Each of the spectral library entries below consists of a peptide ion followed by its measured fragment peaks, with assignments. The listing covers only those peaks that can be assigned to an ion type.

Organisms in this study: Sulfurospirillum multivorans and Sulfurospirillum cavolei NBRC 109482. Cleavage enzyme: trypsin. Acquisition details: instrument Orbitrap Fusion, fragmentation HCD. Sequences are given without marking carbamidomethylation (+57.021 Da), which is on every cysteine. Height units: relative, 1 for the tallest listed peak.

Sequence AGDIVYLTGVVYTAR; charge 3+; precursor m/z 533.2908
129.07,0.108 (b2)
136.08,0.338 (immonium Y)
175.12,0.120 (y1)
201.12,0.125 (DI-CO internal)
229.12,0.081 (DI internal)
235.14,0.162 (VY-CO internal)
244.09,0.279 (b3)
246.16,0.072 (y2)
249.16,0.089 (YL-CO internal)
258.14,0.073 (TGV internal)
263.14,0.137 (VY internal)
277.15,0.052 (YL internal)
286.14,0.068 (GDI internal)
329.18,0.173 (a4)
347.20,0.339 (y3)
357.18,0.145 (b4)
376.22,0.051 (IVY internal)
385.21,0.046 (GDIV internal)
428.25,0.069 (a5)
456.25,0.130 (b5)
510.27,1.000 (y4)
591.31,0.046 (a6)
609.34,0.916 (y5)
619.31,0.145 (b6)
708.41,0.138 (y6)
732.39,0.054 (b7)
765.43,0.489 (y7)
866.47,0.394 (y8)
872.45,0.078 (b9-H2O)
890.46,0.061 (b9)
961.55,0.044 (y9-H2O)
979.56,0.095 (y9)
Est. probability: 0.99

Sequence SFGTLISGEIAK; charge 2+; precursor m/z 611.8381
129.10,0.066 (y1-H2O)
147.11,0.066 (y1)
187.14,0.051 (TL-CO internal)
197.13,0.046 (TL-H2O internal)
201.12,0.037 (y2-NH3)
207.11,1.000 (a2)
215.14,0.042 (TL internal)
218.15,0.095 (y2)
235.11,0.288 (b2)
274.10,0.043 (SGE internal)
292.13,0.108 (b3)
331.23,0.080 (y3)
375.17,0.126 (b4-H2O)
387.19,0.075 (ISGE internal)
393.18,0.077 (b4)
485.78,0.068 (y10-H2O++)
488.25,0.100 (b5-H2O)
500.27,0.039 (y5-NH3)
506.26,0.037 (b5)
517.30,0.130 (y5)
602.83,0.038 (prec-H2O++)
604.33,0.484 (y6)
717.42,0.521 (y7)
830.50,0.281 (y8)
931.55,0.098 (y9)
970.56,0.088 (y10-H2O)
988.57,0.555 (y10)
Est. probability: 0.99

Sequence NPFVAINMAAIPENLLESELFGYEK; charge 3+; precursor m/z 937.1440
120.08,0.539 (immonium F)
129.10,0.435 (y1-H2O)
136.08,0.528 (immonium Y)
147.11,0.388 (y1)
185.13,0.628 (AI internal)
228.13,0.338 (IN internal)
258.14,0.272 (y2-H2O)
284.20,0.488 (VAI internal)
341.15,0.853 (PEN internal)
359.17,0.343 (b3)
454.23,0.584 (IPEN internal)
458.24,0.368 (b4)
496.24,0.609 (y4)
529.28,0.526 (b5)
642.36,0.345 (b6)
643.31,0.448 (y5)
756.40,1.000 (b7)
834.41,0.769 (y14++)
887.44,0.651 (b8)
958.48,0.434 (b9)
972.47,0.664 (y8)
1029.52,0.829 (b10)
1101.51,0.791 (y9)
1142.60,0.424 (b11)
1214.59,0.757 (y10)
1667.82,0.933 (y14)
Est. probability: 0.99